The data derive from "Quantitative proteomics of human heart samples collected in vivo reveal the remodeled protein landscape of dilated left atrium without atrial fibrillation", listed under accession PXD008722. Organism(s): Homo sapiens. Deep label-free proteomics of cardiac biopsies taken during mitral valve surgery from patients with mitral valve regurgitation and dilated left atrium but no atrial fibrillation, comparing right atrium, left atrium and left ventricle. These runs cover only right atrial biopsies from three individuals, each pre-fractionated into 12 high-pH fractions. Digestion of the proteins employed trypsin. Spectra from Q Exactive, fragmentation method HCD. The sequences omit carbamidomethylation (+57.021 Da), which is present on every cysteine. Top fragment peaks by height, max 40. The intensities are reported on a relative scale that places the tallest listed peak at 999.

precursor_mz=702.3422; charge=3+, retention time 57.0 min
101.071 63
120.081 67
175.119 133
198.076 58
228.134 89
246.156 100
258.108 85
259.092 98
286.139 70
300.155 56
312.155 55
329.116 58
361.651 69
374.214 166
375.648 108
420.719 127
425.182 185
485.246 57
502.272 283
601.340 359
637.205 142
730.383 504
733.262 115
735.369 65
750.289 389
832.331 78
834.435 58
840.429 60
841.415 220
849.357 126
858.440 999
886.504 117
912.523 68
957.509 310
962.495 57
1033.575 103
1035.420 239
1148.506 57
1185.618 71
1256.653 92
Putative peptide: SCQM[Oxidation]NLVADLVQEVQQAR
Confidence in the match: confident
Not ruled out: -
Molecular formula: C85H145N27O31S2
Calculated mass: 2104.0041 Da
Error: +0.3 ppm
Cleavages seen: 13 of 17
Protein: FAS-associated death domain protein (FADD, Q13158)
Residues whose order the peaks leave open: S1-N5
Identified fragments: 175.119 [y1]; 246.156 [y2]; 374.214 [y3]; 502.272 [y4]; 601.340 [y5]; 730.383 [y6]; 858.440 [y7]; 957.509 [y8]; 1185.618 [y10]; 1256.653 [y11]; 637.205 [b5]; 750.289 [b6]; 849.357 [b7]; 1035.420 [b9]; 1148.506 [b10]; 485.246 [y4-NH3]; 840.429 [y7-H2O]; 841.415 [y7-NH3]; 420.719 [y7-H2O 2+]; 733.262 [b6-NH3]; 832.331 [b7-NH3]; 228.134 [internal-NL]; 258.108 [internal-QE]; 286.139 [internal-VAD]; 300.155 [internal-ADL]; 101.071 [imm Q]